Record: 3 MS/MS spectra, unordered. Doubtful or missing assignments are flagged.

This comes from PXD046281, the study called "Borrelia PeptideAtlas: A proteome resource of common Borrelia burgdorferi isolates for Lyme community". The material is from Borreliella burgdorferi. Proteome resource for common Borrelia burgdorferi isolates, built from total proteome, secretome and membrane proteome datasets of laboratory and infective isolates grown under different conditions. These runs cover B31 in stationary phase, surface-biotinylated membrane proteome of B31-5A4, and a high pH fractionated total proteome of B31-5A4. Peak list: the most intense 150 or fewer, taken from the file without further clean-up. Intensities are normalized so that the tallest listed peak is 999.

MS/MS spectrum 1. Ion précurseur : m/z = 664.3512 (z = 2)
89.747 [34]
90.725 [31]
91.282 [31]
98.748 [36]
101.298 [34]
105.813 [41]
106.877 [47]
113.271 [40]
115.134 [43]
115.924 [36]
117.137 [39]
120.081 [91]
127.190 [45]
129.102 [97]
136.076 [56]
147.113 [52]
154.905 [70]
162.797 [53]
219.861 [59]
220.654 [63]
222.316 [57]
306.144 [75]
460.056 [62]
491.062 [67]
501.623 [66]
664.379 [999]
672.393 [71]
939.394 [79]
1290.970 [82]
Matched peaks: -
Shortlist: none found

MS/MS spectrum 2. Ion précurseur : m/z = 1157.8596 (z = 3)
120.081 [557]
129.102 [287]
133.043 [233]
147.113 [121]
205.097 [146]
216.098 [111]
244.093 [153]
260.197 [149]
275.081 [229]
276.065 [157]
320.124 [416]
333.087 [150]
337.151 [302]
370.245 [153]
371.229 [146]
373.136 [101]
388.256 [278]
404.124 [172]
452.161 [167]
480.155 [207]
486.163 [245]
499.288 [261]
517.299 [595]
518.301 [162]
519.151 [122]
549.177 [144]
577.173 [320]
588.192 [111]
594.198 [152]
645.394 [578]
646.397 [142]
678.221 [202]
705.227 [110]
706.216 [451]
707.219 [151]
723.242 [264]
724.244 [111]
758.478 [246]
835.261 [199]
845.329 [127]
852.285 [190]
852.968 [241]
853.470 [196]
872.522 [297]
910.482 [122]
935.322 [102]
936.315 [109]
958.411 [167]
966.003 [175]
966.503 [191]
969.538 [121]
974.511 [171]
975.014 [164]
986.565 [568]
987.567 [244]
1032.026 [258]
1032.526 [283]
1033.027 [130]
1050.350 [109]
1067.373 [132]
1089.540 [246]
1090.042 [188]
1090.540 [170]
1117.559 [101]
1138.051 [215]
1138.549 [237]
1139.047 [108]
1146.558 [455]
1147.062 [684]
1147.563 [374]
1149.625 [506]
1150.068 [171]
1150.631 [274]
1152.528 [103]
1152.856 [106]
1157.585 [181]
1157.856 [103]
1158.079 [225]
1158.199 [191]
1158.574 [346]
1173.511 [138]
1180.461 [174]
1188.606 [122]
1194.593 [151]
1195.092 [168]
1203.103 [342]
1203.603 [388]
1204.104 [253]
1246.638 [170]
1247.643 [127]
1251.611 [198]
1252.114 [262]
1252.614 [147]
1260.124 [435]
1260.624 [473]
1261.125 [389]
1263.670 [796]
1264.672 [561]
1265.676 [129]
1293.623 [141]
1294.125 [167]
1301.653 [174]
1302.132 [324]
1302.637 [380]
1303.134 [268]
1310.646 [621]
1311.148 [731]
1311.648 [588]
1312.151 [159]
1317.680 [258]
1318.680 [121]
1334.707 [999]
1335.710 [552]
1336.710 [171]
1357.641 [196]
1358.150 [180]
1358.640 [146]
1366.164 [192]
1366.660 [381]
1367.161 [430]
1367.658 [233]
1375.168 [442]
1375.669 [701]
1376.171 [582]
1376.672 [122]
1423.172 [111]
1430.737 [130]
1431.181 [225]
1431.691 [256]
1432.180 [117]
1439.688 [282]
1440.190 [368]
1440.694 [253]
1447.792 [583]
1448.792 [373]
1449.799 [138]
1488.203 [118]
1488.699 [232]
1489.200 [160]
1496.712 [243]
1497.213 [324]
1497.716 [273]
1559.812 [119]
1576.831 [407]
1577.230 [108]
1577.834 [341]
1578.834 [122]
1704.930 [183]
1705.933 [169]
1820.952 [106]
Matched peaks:
1334.707,y(11)
1263.670,y(10)
1311.148,y(22)²⁺+i
1375.669,y(23)²⁺+i
1147.062,y(19)²⁺+i
1310.646,y(22)²⁺
517.299,y(4)
1311.648,y(22)²⁺+2i
1447.792,y(12)
1376.171,y(23)²⁺+2i
645.394,y(5)
986.565,y(8)
1264.672,y(10)+i
120.081,F immonium
1335.710,y(11)+i
1149.625,y(9)
1260.624,y(21)²⁺+i
1146.558,y(19)²⁺
706.216,b(6)-NH3
1375.168,y(23)²⁺
1260.124,y(21)²⁺
1367.161,y(23)-NH3²⁺+i
320.124,b(3)
1576.831,y(13)
1261.125,y(21)²⁺+2i
1203.603,y(20)²⁺+i
1366.660,y(23)-NH3²⁺
1302.637,y(22)-NH3²⁺+i
1147.563,y(19)²⁺+2i
1448.792,y(12)+i
1440.190,y(24)²⁺+i
1203.103,y(20)²⁺
1577.834,y(13)+i
1302.132,y(22)-NH3²⁺
1497.213,y(25)²⁺+i
577.173,b(5)-NH3
872.522,y(7)
129.102,y(1)-H2O
1032.526,y(17)²⁺+i
1439.688,y(24)²⁺
388.256,y(3)
1150.631,y(9)+i
1497.716,y(25)²⁺+2i
1303.134,y(22)-NH3²⁺+2i
723.242,b(6)
1252.114,y(21)-NH3²⁺+i
499.288,y(4)-H2O
1032.026,y(17)²⁺
1317.680,y(11)-NH3
1431.691,y(24)-NH3²⁺+i
1204.104,y(20)²⁺+2i
1440.694,y(24)²⁺+2i
1089.540,y(18)²⁺
758.478,y(6)
987.567,y(8)+i
1496.712,y(25)²⁺
852.968,y(14)²⁺
1138.549,y(19)-NH3²⁺+i
133.043,C(cam) immonium
1367.658,y(23)-NH3²⁺+2i
1488.699,y(25)-NH3²⁺+i
275.081,internal-C[+57.0215]N
1431.181,y(24)-NH3²⁺
1138.051,y(19)-NH3²⁺
480.155,b(4)
835.261,b(7)-NH3
1251.611,y(21)-NH3²⁺
853.470,y(14)²⁺+i
1366.164,y(23)-H2O²⁺
1158.199,p³⁺+i
966.503,y(16)-NH3²⁺+i
852.285,b(7)
1090.042,y(18)²⁺+i
1704.930,y(14)
966.003,y(16)-NH3²⁺
1180.461,b(10)
1301.653,y(22)-H2O²⁺
404.124,internal-C[+57.0215]NE
1336.710,y(11)+2i
974.511,y(16)²⁺
1090.540,y(18)²⁺+2i
1246.638,y(10)-NH3
1705.933,y(14)+i
1195.092,y(20)-NH3²⁺+i
452.161,a(4)
975.014,y(16)²⁺+i
518.301,y(4)+i
1489.200,y(25)-NH3²⁺+2i
1312.151,y(22)²⁺+3i
276.065,internal-DC[+57.0215]
244.093,internal-NE
370.245,y(3)-H2O
594.198,b(5)
1194.593,y(20)-NH3²⁺
707.219,b(6)-NH3+i
333.087,internal-GDC[+57.0215]
260.197,y(2)
1252.614,y(21)-NH3²⁺+2i
371.229,y(3)-NH3
205.097,b(2)
646.397,y(5)+i
1449.799,y(12)+2i
1067.373,b(9)
1033.027,y(17)²⁺+2i
1265.676,y(10)+2i
1247.643,y(10)-NH3+i
1376.672,y(23)²⁺+3i
519.151,internal-DC[+57.0215]NE
1578.834,y(13)+2i
910.482,y(15)²⁺
969.538,y(8)-NH3
147.113,y(1)
1318.680,y(11)-NH3+i
1559.812,y(13)-NH3
1488.203,y(25)-NH3²⁺
1432.180,y(24)-NH3²⁺+2i
216.098,internal-TN
724.244,b(6)+i
705.227,b(6)-H2O
1050.350,b(9)-NH3
936.315,b(8)-H2O+i
1139.047,y(19)-NH3²⁺+2i
1157.856,p³⁺
935.322,b(8)-H2O
373.136,internal-NEE
Shortlist:
- FGDC[+57.0215]NEETNLNDDQDKELANYNNLKEQLK, 0.98
Chemical formula: C144H223N41O57S
Precursor error: +1.1 ppm
Bonds covered: 27 of 28

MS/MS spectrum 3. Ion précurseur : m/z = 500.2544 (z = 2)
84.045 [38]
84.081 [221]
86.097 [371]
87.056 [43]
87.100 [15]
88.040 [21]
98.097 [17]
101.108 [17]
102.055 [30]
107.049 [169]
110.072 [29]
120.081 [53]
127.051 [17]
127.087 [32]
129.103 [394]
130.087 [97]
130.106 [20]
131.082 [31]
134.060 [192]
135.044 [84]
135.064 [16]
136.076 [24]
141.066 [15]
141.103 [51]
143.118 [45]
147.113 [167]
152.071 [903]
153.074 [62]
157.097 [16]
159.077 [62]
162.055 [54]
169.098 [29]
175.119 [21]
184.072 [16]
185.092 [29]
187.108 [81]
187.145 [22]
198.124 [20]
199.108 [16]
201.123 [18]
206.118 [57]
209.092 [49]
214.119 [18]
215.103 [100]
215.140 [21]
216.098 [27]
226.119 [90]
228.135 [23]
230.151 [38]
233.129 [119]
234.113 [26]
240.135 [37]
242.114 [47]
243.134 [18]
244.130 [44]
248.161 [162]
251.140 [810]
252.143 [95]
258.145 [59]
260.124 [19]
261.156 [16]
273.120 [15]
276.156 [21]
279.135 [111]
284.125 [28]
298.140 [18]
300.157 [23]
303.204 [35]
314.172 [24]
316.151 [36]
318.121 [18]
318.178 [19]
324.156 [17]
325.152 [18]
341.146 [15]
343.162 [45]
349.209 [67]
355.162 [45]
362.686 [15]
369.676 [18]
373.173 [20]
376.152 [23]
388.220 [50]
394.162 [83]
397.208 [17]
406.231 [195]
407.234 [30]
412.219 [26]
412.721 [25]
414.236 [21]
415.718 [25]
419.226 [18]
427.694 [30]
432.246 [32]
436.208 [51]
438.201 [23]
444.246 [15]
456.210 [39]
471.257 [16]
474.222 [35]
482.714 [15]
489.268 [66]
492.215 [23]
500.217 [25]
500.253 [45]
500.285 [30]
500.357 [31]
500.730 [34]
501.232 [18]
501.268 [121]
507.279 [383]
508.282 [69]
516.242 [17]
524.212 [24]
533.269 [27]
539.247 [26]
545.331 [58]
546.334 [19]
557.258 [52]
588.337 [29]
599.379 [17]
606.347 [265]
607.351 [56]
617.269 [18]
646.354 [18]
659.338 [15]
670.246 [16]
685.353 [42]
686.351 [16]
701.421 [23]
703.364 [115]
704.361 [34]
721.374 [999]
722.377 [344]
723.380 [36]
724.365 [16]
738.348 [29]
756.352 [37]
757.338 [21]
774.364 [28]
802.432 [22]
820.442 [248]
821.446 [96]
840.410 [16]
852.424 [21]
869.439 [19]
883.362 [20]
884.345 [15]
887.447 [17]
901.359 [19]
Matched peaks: -
Shortlist: unidentified